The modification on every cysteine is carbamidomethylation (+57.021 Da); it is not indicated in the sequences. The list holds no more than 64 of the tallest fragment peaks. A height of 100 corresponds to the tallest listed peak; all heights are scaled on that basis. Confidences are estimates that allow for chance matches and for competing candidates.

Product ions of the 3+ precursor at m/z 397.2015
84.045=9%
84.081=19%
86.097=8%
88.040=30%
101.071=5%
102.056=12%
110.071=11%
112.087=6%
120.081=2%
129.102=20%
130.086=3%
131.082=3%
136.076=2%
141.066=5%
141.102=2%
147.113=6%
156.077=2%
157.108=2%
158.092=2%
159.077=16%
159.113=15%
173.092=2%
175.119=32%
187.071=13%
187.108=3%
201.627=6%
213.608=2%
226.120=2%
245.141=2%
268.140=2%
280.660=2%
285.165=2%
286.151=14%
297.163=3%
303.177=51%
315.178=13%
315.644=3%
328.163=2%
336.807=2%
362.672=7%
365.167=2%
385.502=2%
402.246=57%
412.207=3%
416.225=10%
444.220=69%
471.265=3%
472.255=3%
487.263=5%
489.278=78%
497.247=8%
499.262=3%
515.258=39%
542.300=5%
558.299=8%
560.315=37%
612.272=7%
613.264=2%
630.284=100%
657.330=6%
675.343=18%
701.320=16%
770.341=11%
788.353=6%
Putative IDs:
1. RASEADASVQR: confident
Modified residues: none | Monoisotopic mass: 1188.5847 Da | Precursor error: -1.7 ppm | Explained intensity: 87% | From protein: ABC transporter permease (F7D13_12925, A0ABX6EKK2) | Protein positions: 142-152
Fragment ions:
mz,ion
175.119,y1
303.177,y2
402.246,y3
201.627,y3²⁺
489.278,y4
245.141,y4²⁺
560.315,y5
280.660,y5²⁺
675.343,y6
315.178,b3
158.092,b3²⁺
444.220,b4
515.258,b5
630.284,b6
315.644,b6²⁺
701.320,b7
788.353,b8
157.108,y1-H2O
285.165,y2-H2O
286.151,y2-NH3
471.265,y4-H2O
472.255,y4-NH3
542.300,y5-H2O
657.330,y6-H2O
297.163,b3-H2O
213.608,b4-H2O²⁺
497.247,b5-H2O
612.272,b6-H2O
770.341,b8-H2O
416.225,a4
487.263,a5
131.082,int. AS-CO
141.066,int. AS-H2O
159.077,int. AS
159.113,int. SV-CO
187.071,int. AD
187.108,int. SV
84.045,imm E-H2O
88.040,imm D
101.071,imm Q
102.056,imm E
112.087,imm R-NH3

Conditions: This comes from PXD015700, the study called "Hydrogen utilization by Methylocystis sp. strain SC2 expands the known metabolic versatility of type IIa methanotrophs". Source species: Methylocystis hydrogenophila. Conditions of this sample: strain: SC2; material: cells. Cleavage enzyme: trypsin. MS/MS acquired on Q Exactive.